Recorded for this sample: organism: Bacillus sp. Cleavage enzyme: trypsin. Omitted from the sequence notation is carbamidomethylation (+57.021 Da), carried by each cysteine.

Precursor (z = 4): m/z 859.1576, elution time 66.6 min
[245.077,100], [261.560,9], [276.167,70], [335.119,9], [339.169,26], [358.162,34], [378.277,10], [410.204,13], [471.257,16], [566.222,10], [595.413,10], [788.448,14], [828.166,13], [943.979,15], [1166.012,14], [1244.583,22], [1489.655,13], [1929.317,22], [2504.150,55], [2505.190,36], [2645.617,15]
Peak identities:
245.077	b(2)
276.167	y(2)
358.162	b(3)
410.204	y(8)^2
Ranking:
- DEILSGDSLPINYAAFSACFRSEAGSAGRDTR 60%
Observed mass: 3432.601 Da